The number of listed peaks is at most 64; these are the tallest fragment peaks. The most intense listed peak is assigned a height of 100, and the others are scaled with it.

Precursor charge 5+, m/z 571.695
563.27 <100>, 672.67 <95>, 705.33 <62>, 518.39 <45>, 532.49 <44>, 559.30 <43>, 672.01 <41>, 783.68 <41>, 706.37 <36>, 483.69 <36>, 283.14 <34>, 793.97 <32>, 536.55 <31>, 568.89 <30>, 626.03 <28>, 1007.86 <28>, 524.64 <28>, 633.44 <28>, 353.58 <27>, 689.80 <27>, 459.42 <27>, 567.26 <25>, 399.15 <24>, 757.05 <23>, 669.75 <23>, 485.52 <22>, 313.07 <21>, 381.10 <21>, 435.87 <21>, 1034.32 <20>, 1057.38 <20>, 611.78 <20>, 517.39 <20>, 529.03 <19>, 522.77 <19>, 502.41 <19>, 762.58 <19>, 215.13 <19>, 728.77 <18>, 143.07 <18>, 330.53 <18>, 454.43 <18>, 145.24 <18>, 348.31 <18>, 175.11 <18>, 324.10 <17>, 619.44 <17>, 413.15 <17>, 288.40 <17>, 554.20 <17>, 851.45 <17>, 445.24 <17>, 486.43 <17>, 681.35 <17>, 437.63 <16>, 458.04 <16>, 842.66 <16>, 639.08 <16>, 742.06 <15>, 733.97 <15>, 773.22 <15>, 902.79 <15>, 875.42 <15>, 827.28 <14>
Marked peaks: b2 at 143.07 | y1 at 175.11 | y3 at 399.15 | y8^2 at 483.69 | y17^3 at 672.01 | y12^2 at 689.80 | y18^3 at 705.33 | y20^3 at 762.58 | y14^2 at 851.45 | y17^2 at 1007.86 | y18^2 at 1057.38
Interpretation: AAAGGIETAVVNVHWLADLMEGHLSHR, probability 0.99
Elemental formula: C125H196N38O37S; Calculated monoisotopic mass: 2853.4344 Da; Bond coverage: 9 of 26

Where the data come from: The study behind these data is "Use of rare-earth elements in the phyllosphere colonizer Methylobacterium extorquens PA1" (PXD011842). The material is from Methylorubrum extorquens PA1. Conditions of this sample: strain: PA1; material: bacterial cells. Enzymatic digestion was performed using trypsin. Mass spectrometer Orbitrap Fusion, fragmentation HCD. Expect fragment mass errors of up to 0.5 m/z.